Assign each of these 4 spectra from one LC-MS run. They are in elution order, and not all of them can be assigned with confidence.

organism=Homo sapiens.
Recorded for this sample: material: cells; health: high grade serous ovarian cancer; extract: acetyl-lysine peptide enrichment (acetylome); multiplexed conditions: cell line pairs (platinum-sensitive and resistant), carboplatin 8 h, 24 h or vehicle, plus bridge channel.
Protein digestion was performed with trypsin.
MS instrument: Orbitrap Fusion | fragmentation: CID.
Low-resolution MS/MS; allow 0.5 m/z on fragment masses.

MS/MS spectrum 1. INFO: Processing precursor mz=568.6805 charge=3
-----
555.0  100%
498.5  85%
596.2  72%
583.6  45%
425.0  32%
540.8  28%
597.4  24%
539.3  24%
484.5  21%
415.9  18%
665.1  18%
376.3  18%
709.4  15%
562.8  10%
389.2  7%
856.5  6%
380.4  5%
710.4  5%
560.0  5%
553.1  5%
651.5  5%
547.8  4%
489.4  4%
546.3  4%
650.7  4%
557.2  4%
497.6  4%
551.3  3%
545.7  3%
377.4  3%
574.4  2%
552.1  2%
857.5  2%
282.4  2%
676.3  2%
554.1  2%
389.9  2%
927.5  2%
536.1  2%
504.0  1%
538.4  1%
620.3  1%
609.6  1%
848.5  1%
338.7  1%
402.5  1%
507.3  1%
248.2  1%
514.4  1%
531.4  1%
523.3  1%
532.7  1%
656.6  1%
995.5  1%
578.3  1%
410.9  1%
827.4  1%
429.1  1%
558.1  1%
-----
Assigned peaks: y1 +K[TMT6plex] 376.3, y2 +Y 539.3, y3 +G 596.2, y4 +L 709.4, y5 +F 856.5, y6 +A 927.5, b5++ 389.2, b6 +A 848.5, b6++ 425.0, b7++ +F 498.5, b8++ +L 555.0, b9++ +G 583.6, b10++ +Y 665.1, b6-H2O++ 415.9, b7-H2O++ 489.4, b9-H2O++ 574.4, y1 isotope 377.4, y3 isotope 597.4, y4 isotope 710.4, y5 isotope 857.5
Best candidate: [TMT6plex]-PVHLTAFLGYK[TMT6plex]
Assignment confidence: confident, 99%
Share of listed intensity explained: 78% | Cleavages seen: 6 of 10 | Neutral mass: 1703.020 Da

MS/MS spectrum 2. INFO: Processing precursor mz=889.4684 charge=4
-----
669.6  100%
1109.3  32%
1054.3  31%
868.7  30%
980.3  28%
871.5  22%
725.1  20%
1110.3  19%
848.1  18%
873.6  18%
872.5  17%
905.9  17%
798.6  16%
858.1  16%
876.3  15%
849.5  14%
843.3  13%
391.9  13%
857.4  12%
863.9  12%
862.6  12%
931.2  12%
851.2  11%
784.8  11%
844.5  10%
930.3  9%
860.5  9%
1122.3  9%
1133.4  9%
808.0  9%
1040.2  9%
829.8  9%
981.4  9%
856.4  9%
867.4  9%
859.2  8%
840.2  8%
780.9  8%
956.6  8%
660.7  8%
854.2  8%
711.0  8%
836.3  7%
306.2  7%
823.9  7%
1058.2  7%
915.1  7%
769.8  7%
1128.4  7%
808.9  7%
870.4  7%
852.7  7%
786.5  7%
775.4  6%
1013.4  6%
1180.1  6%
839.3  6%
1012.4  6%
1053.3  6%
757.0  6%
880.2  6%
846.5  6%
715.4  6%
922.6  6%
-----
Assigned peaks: y4++ 391.9, y9++ 669.6, y13++ 930.3, y14++ +V 980.3, y16++ +HF 1122.3, y17+++ +N 786.5, b5 715.4, b6 +Q 843.3, b7 +L 956.6, b11++ 725.1, b12++ +F 798.6, b13++ +V 848.1, b14++ +D 905.9, b17++ +EYD 1109.3
Best candidate: [TMT6plex]-SALTIQLIQNHFVDEYDPTIEDSYRK[TMT6plex] as its M+1 isotope
Assignment confidence: possible, 60%
Alternative assignments: [TMT6plex]-SALTIQLIQN[Deamidated]HFVDEYDPTIEDSYRK[TMT6plex], unlikely, 5%
Neutral mass: 3553.844 Da (M+1 peak)

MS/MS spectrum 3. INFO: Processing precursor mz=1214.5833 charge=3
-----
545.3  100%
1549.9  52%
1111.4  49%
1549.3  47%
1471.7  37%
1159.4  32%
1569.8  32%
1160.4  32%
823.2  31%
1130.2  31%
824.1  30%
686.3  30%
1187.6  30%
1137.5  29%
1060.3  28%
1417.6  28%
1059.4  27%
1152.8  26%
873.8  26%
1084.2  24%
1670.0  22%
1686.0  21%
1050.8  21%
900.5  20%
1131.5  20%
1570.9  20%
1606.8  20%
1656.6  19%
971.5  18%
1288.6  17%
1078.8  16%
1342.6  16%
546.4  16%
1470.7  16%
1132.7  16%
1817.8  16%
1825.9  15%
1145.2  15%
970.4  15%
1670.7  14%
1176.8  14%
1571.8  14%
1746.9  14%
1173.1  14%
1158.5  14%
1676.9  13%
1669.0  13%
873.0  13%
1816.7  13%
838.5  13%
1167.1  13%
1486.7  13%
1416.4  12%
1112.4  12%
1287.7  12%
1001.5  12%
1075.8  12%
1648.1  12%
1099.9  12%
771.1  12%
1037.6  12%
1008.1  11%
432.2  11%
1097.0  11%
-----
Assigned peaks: y6 686.3, y8 +FH 970.4, y12 1470.7, y13 +V 1569.8, b2 +[TMT6plex]-TT 432.2, b3 +I 545.3, b6 +PEE 900.5, b8 +EE 1158.5, b9 +E 1287.7, b14 1816.7, a7 1001.5, b3 isotope 546.4, y13 isotope 1570.9, b14 isotope 1817.8
Best candidate: [TMT6plex]-TTIPEEEEEEEEAAGVVVEEELFHQQGTPR as its M+1 isotope
Assignment confidence: possible, 60%
Alternative assignments: [TMT6plex]-TTIPEEEEEEEEAAGVVVEEELFHQQ[Deamidated]GTPR, unlikely, 5%
Neutral mass: 3640.728 Da (M+1 peak)

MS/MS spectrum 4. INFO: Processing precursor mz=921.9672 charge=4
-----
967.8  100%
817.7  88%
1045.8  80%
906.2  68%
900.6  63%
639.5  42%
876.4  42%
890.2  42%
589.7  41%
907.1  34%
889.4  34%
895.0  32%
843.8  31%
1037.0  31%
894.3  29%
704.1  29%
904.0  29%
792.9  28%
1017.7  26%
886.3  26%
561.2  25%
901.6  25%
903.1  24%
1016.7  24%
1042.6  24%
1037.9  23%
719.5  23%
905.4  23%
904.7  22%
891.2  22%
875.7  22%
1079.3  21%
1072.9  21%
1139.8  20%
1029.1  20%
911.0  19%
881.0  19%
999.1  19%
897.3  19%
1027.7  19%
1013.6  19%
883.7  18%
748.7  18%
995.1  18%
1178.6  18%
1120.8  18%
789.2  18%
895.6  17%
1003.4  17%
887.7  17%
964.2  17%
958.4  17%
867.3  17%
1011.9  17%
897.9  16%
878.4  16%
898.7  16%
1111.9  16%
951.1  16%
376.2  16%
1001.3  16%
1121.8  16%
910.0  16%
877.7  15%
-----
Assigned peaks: y1 +K[TMT6plex] 376.2, y4 +GGA 561.2, y12++ 719.5, y15++ +TTM[Oxidation] 894.3, y16++ +F 967.8, y18++ +GV 1045.8, y20++ +ST 1139.8, b8 1079.3, b9 +V 1178.6, b15++ 876.4
Best candidate: [TMT6plex]-WGDAGAEYVVESTGVFTTM[Oxidation]EK[Acetyl]AGAHLQGGAK[TMT6plex] as its M+1 isotope
Assignment confidence: probable, 90%
Share of listed intensity explained: 22% | Cleavages seen: 9 of 30 | From protein: Glyceraldehyde-3-phosphate dehydrogenase (GAPDH, P04406) | Protein's organism: Homo sapiens | Neutral mass: 3683.840 Da (M+1 peak)